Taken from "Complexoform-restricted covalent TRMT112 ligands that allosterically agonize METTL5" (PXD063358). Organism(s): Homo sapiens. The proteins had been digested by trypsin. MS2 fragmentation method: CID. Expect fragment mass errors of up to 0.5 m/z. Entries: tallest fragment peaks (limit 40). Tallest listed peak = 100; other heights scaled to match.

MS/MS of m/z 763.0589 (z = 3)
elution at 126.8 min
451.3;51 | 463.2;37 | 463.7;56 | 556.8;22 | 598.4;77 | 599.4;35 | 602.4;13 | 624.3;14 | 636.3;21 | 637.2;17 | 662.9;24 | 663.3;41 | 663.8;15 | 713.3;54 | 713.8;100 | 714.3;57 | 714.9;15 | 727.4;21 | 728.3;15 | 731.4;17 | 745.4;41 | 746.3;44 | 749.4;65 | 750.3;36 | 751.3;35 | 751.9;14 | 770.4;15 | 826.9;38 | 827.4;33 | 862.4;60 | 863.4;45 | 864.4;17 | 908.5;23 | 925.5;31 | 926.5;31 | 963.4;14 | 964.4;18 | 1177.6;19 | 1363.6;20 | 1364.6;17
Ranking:
- DDELYILTNVGEPTEFK[TMTpro]	0.99
Mods: a TMTpro tag on K17 | Chemical formula: C97[13C]7H160N20[15N]2O35 | Precursor error: -1.9 ppm | Share of listed intensity explained: 55% | Bond coverage: 10 of 16 | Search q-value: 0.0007 | Source protein: Prolyl endopeptidase-like (PREPL, Q4J6C6) | Protein positions: 307-323 | Taxon: Homo sapiens | Neutral mass: 2286.155 Da
Marked peaks: 451.3 [y1 +K[TMTpro]], 598.4 [y2 +F], 727.4 [y3 +E], 925.5 [y5 +PT], 463.2 [y5++], 556.8 [y7++ +GE], 663.3 [y9++ +NV], 713.8 [y10++ +T], 770.4 [y11++ +L], 826.9 [y12++ +I], 964.4 [y14++ +LY], 636.3 [b5], 749.4 [b6 +I], 862.4 [b7 +L], 963.4 [b8 +T], 731.4 [b6-H2O], 908.5 [y5-NH3 or y13++], 599.4 [y2 M+1], 750.3 [b6 M+1]